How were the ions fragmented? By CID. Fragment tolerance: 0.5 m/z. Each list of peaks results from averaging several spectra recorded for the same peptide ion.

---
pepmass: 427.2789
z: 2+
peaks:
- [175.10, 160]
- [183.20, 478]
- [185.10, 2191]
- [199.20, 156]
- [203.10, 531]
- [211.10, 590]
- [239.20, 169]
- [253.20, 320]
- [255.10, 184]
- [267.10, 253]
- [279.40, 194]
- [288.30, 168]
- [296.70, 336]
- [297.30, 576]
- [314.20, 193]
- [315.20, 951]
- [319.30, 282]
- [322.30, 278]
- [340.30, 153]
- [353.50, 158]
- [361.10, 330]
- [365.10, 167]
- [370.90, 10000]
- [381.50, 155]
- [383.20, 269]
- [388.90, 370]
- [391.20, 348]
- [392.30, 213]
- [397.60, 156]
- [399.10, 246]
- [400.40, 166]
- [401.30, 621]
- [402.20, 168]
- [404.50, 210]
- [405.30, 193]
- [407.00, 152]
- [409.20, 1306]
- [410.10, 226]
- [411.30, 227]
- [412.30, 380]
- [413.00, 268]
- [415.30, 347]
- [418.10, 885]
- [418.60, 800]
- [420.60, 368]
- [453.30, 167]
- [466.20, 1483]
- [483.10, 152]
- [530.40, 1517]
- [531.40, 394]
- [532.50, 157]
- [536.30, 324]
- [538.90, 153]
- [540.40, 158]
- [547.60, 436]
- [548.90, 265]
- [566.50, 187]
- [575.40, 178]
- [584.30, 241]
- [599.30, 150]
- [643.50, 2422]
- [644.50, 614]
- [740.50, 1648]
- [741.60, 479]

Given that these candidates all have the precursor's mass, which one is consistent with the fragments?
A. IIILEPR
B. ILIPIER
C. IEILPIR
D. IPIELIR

Final answer: D, IPIELIR.

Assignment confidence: 99%
Explained peaks:
  401.30 y3
  530.40 y4
  643.50 y5
  322.30 y5++
  740.50 y6
  370.90 y6++
  211.10 b2
  183.20 a2
  418.10 precursor-H2O++
  402.20 y3 isotope
  531.40 y4 isotope
  644.50 y5 isotope
  741.60 y6 isotope